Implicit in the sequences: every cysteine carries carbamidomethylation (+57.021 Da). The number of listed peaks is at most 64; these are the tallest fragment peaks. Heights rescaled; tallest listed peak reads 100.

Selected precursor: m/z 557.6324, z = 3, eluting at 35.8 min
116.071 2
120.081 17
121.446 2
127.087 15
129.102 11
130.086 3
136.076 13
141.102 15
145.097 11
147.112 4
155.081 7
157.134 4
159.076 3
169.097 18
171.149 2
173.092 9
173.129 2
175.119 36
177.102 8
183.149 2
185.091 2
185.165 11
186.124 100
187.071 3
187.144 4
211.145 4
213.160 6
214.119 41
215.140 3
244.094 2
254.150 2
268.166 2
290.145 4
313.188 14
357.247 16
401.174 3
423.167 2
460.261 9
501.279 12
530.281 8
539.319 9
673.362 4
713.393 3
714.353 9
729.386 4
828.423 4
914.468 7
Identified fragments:
175.12	y1
460.26	y3
530.28	y10++
729.39	y14++
214.12	b2
313.19	b3
714.35	y6-NH3
914.47	y8-NH3
186.12	a2
145.10	internal AT-CO
155.08	internal AT-H2O
159.08	internal AD-CO
173.09	internal AT
185.17	internal VL-CO
187.07	internal AD
213.16	internal VL
244.09	internal ADG
Ranking:
1) NVVLADGATVGVDRER - 0.90
Mods: none; Calculated monoisotopic mass: 1669.8747 Da; Explained intensity: 59%; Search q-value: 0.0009; From protein: Glucose-1-phosphate adenylyltransferase (glgC, A0ACD4BAA2); Measured neutral mass: 1669.875 Da

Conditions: The sample was sourced from Microbacterium sp. The sample: strain: HG3. Peptides were generated by digestion with trypsin. These spectra were measured on Q Exactive HF.